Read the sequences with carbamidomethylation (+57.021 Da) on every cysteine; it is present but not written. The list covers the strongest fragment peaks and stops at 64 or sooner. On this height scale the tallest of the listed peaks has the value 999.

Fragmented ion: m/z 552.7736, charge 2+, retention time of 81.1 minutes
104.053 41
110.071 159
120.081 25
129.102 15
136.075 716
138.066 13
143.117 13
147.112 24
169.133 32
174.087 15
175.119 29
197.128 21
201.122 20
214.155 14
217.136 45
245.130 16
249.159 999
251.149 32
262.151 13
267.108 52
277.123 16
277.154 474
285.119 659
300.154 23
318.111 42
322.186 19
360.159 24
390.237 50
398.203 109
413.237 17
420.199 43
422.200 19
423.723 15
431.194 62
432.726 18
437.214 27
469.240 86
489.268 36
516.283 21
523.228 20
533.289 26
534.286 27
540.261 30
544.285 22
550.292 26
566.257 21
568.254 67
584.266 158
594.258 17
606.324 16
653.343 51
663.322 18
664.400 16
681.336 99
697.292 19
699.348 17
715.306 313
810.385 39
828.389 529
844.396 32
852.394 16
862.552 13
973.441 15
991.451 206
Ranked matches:
1) IYLMDALHE 0.99
Elemental formula: C50H77N11O15S | Calculated monoisotopic mass: 1103.5321 Da | Precursor error: +0.5 ppm | Share of listed intensity explained: 84% | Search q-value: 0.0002 | Residues whose order the peaks leave open: H8-E9
Assigned peaks: 285.119 is y2+ | 398.203 is y3+ | 469.240 is y4+ | 584.266 is y5+ | 715.306 is y6+ | 828.389 is y7+ | 991.451 is y8+ | 277.154 is b2+ | 390.237 is b3+ | 267.108 is y2-H2O+ | 566.257 is y5-H2O+ | 697.292 is y6-H2O+ | 810.385 is y7-H2O+ | 973.441 is y8-H2O+ | 249.159 is a2+ | 217.136 is internal LM-CO | 245.130 is internal LM | 251.149 is internal LH | 300.154 is internal DAL | 318.111 is internal MDA | 322.186 is internal ALH | 360.159 is internal LMD | 431.194 is internal LMDA | 437.214 is internal DALH | 104.053 is immonium M | 110.071 is immonium H | 136.075 is immonium Y

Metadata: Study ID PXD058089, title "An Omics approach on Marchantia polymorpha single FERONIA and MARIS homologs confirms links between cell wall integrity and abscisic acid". Organism(s): Marchantia polymorpha. Conditions of this sample: run type: fraction series; material: thallus with rhizoids; pooled conditions: Tak-1, Tak-2, Mpfer-1, Mpmri-1; extract: strong cation exchange fractionation; fraction: SCX fraction 6. The digesting enzyme was trypsin. Fragment spectra were generated by HCD and measured on Q Exactive Plus.